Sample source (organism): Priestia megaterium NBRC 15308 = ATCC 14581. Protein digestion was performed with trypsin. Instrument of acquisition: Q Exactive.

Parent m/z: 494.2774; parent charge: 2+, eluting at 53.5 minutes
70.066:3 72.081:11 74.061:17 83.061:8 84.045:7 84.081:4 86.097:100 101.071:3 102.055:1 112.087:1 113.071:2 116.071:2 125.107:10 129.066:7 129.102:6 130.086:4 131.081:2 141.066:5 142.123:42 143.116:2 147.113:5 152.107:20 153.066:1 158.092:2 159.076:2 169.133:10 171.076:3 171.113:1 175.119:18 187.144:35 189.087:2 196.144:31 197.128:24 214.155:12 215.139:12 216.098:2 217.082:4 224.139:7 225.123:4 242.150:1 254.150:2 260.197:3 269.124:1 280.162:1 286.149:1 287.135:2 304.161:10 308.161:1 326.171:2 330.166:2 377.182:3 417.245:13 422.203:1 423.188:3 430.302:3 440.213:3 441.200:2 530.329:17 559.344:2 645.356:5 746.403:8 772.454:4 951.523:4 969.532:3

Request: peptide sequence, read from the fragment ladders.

Precursor (2+) at m/z 494.2774: neutral mass 986.540 Da.

y series, C-terminal residue first, counted from water plus a proton (19.018):
y1 175.119: +156.101 = R
y2 304.161: +129.042 = E
y3 417.245: +113.084 = L/I
y4 530.329: +113.084 = L/I
y5 645.356: +115.027 = D
y6 746.403: +101.047 = T
MH+ minus the last y ion: 241.14 = a gap, perhaps L/I + Q

So far the sequence reads <gap 241.14>TDLLER, with masses in place of the unread parts. I and L are not distinguished.

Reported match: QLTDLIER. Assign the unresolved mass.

QL accounts for the 241.14 gap (calc. 241.143).
Its calculated mass is 986.540 Da, and the precursor gives 986.540.

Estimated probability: 99%
Assignments:
m/z 175.119: y1
m/z 304.161: y2
m/z 417.245: y3
m/z 530.329: y4
m/z 645.356: y5
m/z 746.403: y6
m/z 242.150: b2
m/z 158.092: y1-NH3
m/z 286.149: y2-H2O
m/z 287.135: y2-NH3
m/z 224.139: b2-H2O
m/z 225.123: b2-NH3
m/z 326.171: b3-NH3
m/z 440.213: b4-H2O
m/z 441.200: b4-NH3
m/z 101.071: a1
m/z 214.155: a2
m/z 187.144: internal-LT-CO
m/z 189.087: internal-TD-CO
m/z 197.128: internal-LT-H2O
m/z 215.139: internal-LT
m/z 217.082: internal-TD
m/z 330.166: internal-LTD
m/z 74.061: imm. T
m/z 84.045: imm. E-H2O
m/z 86.097: imm. L/I
m/z 102.055: imm. E
m/z 112.087: imm. R-NH3